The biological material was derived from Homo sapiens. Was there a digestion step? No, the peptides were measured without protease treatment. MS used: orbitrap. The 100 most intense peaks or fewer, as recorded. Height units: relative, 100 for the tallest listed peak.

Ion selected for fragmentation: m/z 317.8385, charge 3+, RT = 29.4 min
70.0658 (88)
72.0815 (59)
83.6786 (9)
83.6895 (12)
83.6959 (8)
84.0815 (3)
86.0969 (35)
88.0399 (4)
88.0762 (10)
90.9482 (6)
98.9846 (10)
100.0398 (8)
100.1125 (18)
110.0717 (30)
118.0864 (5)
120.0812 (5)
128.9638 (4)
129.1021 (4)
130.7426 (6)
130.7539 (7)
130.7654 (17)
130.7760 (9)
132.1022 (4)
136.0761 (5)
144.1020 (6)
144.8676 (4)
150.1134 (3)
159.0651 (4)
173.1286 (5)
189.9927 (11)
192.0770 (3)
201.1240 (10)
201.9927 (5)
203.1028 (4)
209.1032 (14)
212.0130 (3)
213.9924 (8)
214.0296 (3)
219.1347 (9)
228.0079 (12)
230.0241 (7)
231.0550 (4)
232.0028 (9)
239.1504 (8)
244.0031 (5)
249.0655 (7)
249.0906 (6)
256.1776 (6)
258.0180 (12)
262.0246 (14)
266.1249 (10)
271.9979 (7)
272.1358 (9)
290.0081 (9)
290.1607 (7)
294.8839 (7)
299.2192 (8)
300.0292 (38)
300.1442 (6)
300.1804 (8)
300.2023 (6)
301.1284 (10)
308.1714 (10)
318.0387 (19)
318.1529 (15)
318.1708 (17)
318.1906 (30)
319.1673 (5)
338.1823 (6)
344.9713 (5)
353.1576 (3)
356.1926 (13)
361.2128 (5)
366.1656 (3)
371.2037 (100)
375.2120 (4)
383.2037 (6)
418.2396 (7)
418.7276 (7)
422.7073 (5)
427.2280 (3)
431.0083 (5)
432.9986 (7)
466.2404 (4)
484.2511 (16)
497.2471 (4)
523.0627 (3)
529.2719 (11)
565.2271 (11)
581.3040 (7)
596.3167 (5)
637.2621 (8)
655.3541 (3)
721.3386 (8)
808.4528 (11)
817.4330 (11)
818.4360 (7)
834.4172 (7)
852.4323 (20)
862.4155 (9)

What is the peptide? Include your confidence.
VRDPGAHSL
P(correct): 0.99

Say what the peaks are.
132.10: y1; 219.13: y2; 356.19: y3; 427.23: y4; 484.25: y5; 581.30: y6; 852.43: y8; 256.18: b2; 371.20: b3; 596.32: b6; 201.12: y2-18; 338.18: y3-18; 466.24: y5-18; 834.42: y8-18; 239.15: b2-17; 209.10: AH internal; 266.12: GAH internal; 272.14: RD internal; 353.16: GAHS internal; 70.07: P immonium; 72.08: V immonium; 86.10: L/I immonium; 88.04: D immonium; 110.07: H immonium

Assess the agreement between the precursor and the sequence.
The m/z calculates to 317.8384, so the error is +0.3 ppm.

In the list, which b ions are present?
b2, b3 and b6.

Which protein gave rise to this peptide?
Transcription factor 20 (TCF20, Q9UGU0), residues 877 to 885.